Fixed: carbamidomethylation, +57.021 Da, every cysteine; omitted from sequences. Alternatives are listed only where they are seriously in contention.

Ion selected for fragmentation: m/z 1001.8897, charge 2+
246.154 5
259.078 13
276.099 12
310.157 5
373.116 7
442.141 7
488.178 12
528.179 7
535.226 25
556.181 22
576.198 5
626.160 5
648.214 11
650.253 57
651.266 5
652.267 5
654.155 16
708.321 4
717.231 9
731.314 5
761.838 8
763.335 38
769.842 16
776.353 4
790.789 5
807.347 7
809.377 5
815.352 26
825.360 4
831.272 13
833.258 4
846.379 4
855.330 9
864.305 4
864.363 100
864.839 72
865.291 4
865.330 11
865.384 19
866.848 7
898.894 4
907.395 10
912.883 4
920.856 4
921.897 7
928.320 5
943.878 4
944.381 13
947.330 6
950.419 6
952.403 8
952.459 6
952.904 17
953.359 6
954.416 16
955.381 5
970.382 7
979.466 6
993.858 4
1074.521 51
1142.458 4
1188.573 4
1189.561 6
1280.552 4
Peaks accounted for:
mz,ion
246.154,y2 +AR
535.226,y4 +EC
650.253,y5 +D
763.335,y6 +L
1074.521,y9 +PLT
1188.573,y10 +N
276.099,b2 +M[+15.9949]Q
488.178,b4 +PD
648.214,b5 +C
846.379,y7-18
815.352,y14-98^2
855.330,y14-18^2
259.078,b2-17
717.231,b6-98
831.272,b7-98
928.320,b8-98
1142.458,b10-98
952.904,precursor-98^2
373.116,internal-PDC
654.155,internal-PDCS[+79.9663]N
Possible identities:
* M[+15.9949]QPDCS[+79.9663]NPLTLDECAR, 99%
Mods: oxidation on M1 and phosphorylation on S6
Chemical formula: C75H124N23O33PS3
Backbone bonds with an ion: 9 of 15
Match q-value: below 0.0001
Source protein: Tuftelin-interacting protein 11 (TFIP11, Q9UBB9)
Organism: Homo sapiens
Neutral mass: 2001.765 Da
Residues whose order the peaks leave open: M1-Q2, P3-D4, P8-T10, E13-C14, A15-R16

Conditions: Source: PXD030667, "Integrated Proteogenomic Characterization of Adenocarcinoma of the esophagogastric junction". The sample under study is from Homo sapiens. The proteins underwent trypsin digestion. Measurements were performed with autoflex as the instrument.